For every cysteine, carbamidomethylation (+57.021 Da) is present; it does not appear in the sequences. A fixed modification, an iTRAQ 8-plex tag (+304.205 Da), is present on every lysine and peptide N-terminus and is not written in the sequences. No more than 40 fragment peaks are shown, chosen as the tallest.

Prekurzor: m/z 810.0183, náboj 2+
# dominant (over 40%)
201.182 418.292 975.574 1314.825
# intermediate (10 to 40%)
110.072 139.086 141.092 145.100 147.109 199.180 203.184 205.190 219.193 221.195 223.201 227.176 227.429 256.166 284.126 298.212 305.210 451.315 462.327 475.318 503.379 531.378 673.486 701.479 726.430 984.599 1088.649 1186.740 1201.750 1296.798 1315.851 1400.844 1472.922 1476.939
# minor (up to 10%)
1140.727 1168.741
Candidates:
1) LIIGPLQEK [good]
Calculated monoisotopic mass: 1618.0279 Da
Precursor error: -3.6 ppm
Explained intensity: 39%
Backbone bonds with an ion: 5 of 8
Protein: Centromere protein C (CENPC, A0A8C2PMG3)
Organism: Capra hircus
Neutral mass: 1618.022 Da
Fragment matches:
ion	m/z
y6	975.574
b1	418.292
b2	531.378
y8	1201.750
b4	701.479
a4	673.486
y7	1088.649
y1	451.315
whole tag	305.210
a2	503.379
b8	1168.741
a8	1140.727

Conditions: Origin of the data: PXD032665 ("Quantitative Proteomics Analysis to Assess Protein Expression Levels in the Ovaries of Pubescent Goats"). Biological source: Capra hircus. The digestion used trypsin. Instrument: Q Exactive HF.